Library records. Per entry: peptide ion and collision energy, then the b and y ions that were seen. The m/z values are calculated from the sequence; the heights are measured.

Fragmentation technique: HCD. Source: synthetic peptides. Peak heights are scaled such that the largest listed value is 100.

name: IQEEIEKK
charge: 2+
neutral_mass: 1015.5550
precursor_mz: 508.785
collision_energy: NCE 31
Mz: [147.1128, 242.1499, 275.2078, 452.2427, 500.2351, 517.3344, 646.3770, 775.4196, 903.4782]
intensity: [61, 37, 19, 18, 56, 14, 13, 100, 39]
label: ["y1", "b2", "y2", "y7++", "b4", "y4", "y5", "y6", "y7"]

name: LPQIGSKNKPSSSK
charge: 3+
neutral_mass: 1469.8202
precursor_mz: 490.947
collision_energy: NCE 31
Mz: [147.1128, 211.1441, 234.1448, 253.1345, 317.1819, 321.1768, 339.2027, 374.2034, 408.2089, 438.2509, 452.2867, 481.7669, 483.7902, 505.2617, 510.2776, 566.8196, 596.3402, 630.8489, 633.3566, 662.8646, 679.3754, 724.4352, 747.3995, 875.4945, 962.5266, 1019.5480, 1132.6321]
intensity: [10, 10, 4, 3, 1, 2, 11, 5, 3, 3, 3, 4, 2, 41, 29, 47, 2, 37, 6, 2, 100, 1, 7, 1, 1, 6, 4]
label: ["y1", "b2", "y2", "y5++", "y6++", "y3", "b3", "y7++", "y4", "y8++", "b4", "y9++", "b9++", "y5", "y10++", "y11++", "b6", "y12++", "y6", "b13++", "y13++", "b7", "y7", "y8", "y9", "y10", "y11"]

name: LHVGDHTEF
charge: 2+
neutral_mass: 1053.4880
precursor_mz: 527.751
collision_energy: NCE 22
Mz: [166.0863, 251.1503, 350.2187, 445.2118, 471.2092, 659.3260, 705.2839, 804.3522]
intensity: [60, 79, 24, 100, 43, 17, 34, 75]
label: ["y1", "b2", "b3", "b8++", "y8++", "b6", "y6", "y7"]

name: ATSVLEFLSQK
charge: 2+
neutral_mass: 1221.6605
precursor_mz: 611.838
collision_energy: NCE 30
Mz: [147.1128, 173.0921, 260.1241, 362.2034, 432.7449, 475.2875, 622.3559, 751.3985, 864.4825, 963.5510, 1050.5830]
intensity: [27, 29, 9, 46, 11, 14, 36, 71, 100, 26, 57]
label: ["y1", "b2", "b3", "y3", "y7++", "y4", "y5", "y6", "y7", "y8", "y9"]

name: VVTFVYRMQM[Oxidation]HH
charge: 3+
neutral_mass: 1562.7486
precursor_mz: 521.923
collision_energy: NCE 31
Mz: [156.0768, 199.1441, 293.1357, 300.1918, 428.1893, 440.1711, 447.2602, 509.7209, 559.2551, 632.7893, 683.3132, 699.2701, 732.8474, 855.3712, 1018.4346, 1117.5029]
intensity: [45, 27, 4, 3, 1, 1, 1, 7, 17, 17, 100, 1, 14, 1, 2, 1]
label: ["y1", "b2", "y2", "b3", "y6++", "y3", "b4", "y7++", "y8++", "y9++", "y10++", "y5", "y11++", "y6", "y7", "y8"]